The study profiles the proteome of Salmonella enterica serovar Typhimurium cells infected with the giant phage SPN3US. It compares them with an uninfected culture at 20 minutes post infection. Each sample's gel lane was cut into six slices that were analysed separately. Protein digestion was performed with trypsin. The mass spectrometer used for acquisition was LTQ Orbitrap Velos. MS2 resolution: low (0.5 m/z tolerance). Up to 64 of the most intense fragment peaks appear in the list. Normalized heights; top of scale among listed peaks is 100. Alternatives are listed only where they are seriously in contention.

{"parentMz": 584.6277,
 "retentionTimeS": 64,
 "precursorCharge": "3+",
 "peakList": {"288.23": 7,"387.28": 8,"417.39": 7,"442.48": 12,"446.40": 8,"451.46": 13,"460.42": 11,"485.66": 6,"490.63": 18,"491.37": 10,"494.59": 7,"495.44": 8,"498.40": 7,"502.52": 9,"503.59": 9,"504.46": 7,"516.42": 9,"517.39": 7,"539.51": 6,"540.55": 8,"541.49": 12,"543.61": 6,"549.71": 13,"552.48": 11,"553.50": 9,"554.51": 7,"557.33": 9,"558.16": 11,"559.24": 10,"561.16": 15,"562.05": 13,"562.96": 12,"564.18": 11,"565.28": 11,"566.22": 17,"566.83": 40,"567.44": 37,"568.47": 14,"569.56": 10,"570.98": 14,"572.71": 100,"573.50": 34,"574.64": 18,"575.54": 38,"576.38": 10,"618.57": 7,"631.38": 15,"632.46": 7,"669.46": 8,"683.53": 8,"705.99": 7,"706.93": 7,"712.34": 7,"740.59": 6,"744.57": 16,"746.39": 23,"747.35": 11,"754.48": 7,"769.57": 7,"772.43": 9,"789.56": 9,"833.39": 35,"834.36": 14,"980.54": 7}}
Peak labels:
288.23 y2+
387.28 y3+
417.39 y7++
451.46 b8-H2O++
460.42 b8++
490.63 y8++
498.40 y4-H2O+
516.42 y4+
541.49 y9++
552.48 b10-H2O++
561.16 b10++
631.38 y5+
632.46 y5+ 13C
683.53 b12++
746.39 y6+
747.35 y6+ 13C
754.48 b7-H2O+
772.43 b7+
789.56 b14++
833.39 y7+
834.36 y7+ 13C
980.54 y8+
Ranking:
* QKVDLSTFSDDEVLR: high, 99%
Error: -7.1 ppm; Matched intensity: 30%; Backbone bonds with an ion: 9 of 14; Measured neutral mass: 1750.861 Da; Residues the ladder does not order: Q1-S6